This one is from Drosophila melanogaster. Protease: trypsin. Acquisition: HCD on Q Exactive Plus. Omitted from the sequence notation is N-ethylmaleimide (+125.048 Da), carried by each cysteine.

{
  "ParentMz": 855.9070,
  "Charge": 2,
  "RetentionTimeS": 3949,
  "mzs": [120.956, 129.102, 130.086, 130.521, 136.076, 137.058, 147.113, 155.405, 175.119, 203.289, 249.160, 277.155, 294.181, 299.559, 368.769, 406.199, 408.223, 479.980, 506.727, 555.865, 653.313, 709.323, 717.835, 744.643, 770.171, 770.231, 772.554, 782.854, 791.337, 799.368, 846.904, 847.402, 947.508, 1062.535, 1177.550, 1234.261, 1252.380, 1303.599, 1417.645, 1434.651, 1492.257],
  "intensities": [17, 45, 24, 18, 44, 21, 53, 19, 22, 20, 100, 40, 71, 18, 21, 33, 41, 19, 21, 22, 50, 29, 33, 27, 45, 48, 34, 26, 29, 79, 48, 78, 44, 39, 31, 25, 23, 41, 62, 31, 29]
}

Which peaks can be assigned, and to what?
{"y_1 +K": 147.11, "y_2 +F": 294.18, "y_3 +N": 408.22, "y_8": 947.51, "y_9 +D": 1062.54, "y_10 +D": 1177.55, "y_11^2 +Q": 653.31, "y_12 +E": 1434.65, "y_12^2": 717.84, "y_13^2 +Y": 799.37, "b_2 +IY": 277.16, "b_3 +E": 406.20, "b_11": 1303.60, "b_12 +N": 1417.65, "b_12^2": 709.32, "b_13^2 +F": 782.85, "y_1-H2O": 129.10, "y_1-NH3": 130.09, "a_2": 249.16, "p-H2O^2": 846.90, "p-NH3^2": 847.40, "Imm-Y": 136.08}

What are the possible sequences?
IYEQDDRGPTQNFK (prob. 99%)

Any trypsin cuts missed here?
Total missed: 1 (after R7).

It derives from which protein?
Dynactin subunit 1 (DCTN1-p150, P13496), residues 908 to 921.

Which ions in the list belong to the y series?
y1, y2, y3, y8, y9, y10, y11, y12 and y13.

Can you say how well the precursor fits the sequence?
Since the calculated m/z is 855.9077, the error works out to -0.9 ppm.